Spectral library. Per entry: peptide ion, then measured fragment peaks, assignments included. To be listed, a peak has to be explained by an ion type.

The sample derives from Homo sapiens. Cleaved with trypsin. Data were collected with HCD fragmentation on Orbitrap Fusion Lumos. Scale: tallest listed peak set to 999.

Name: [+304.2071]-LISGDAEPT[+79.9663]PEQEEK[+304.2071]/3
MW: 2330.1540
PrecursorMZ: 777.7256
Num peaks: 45
199.108 175 int. EP-CO
201.087 43 int. AE
201.124 52 int. IS
209.092 479 int. EP-H2O
227.103 294 int. EP
230.114 38 int. EQ-CO
240.098 83 int. EQ-H2O
241.082 107 int. EE-H2O
258.109 92 int. EQ
259.093 48 int. EE
260.088 69 int. SGD
279.074 179 int. PT[+79.9663]
281.680 43 y(2)-H2O++
305.215 451 tag ion
355.162 245 int. PEQ
387.151 38 int. EQE
390.304 186 a(1)
410.230 141 y(4)-H2O++
418.299 763 b(1)
451.320 999 y(1)
484.204 40 int. PEQE
503.388 49 a(2)
505.169 37 int. EPT[+79.9663]P
531.383 446 b(2)
532.284 94 y(6)++
562.352 153 y(2)-H2O
580.363 543 y(2)
618.415 144 b(3)
675.436 83 b(4)
691.394 145 y(3)-H2O
709.406 485 y(3)
790.463 677 b(5)
819.451 65 y(4)-H2O
820.438 183 y(4)-NH3
833.505 64 a(6)
837.464 246 y(4)
861.500 418 b(6)
948.495 129 y(5)-H2O
962.548 202 a(7)
966.506 177 y(5)
972.533 44 b(7)-H2O
990.542 656 b(7)
1063.558 146 y(6)
1170.635 66 b(9)-H3PO4
1171.635 75 b(9)-H3PO4 iso1
Chance of being right: 99%